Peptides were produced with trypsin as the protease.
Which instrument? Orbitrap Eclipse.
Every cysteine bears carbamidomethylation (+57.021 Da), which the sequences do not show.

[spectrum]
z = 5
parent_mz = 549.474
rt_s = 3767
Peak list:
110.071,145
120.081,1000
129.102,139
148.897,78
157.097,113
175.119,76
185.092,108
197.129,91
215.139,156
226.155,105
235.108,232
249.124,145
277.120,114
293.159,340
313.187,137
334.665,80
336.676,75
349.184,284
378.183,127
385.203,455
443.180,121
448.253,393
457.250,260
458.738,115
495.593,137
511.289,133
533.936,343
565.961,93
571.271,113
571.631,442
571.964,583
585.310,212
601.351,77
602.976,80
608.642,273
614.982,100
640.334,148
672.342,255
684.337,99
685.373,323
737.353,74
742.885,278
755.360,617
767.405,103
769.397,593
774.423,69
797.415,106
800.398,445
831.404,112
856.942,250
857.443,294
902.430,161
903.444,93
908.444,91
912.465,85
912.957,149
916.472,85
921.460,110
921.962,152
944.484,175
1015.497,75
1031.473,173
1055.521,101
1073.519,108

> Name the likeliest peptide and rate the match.
SPKPTEDFELDDSRPLFPSHVSSR [high]

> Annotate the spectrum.
110.07 = imm. H | 120.08 = imm. F | 157.10 = b3 2+ | 175.12 = y1 | 185.09 = b2 | 226.16 = internal PK | 249.12 = internal FE-CO | 277.12 = internal FE | 293.16 = y5 2+ | 313.19 = b3 | 336.68 = y6 2+ | 349.18 = y3 | 378.18 = b7 2+ | 385.20 = y7 2+ | 443.18 = internal PTED | 448.25 = y4 | 457.25 = y12 3+ | 458.74 = y8 2+ | 495.59 = y13 3+ | 511.29 = b5 | 533.94 = y14 3+ | 571.63 = y15 3+ | 571.96 = y15 3+ M+1 | 585.31 = y5 | 640.33 = b6 | 672.34 = y6 | 685.37 = y12 2+ | 737.35 = b7-H2O | 742.89 = y13 2+ | 755.36 = b7 | 769.40 = y7 | 800.40 = y14 2+ | 856.94 = y15 2+ | 857.44 = y15 2+ M+1 | 902.43 = b8 | 912.47 = y16-H2O 2+ | 912.96 = y16-NH3 2+ | 916.47 = y8 | 921.46 = y16 2+ | 921.96 = y16 2+ M+1 | 1031.47 = b9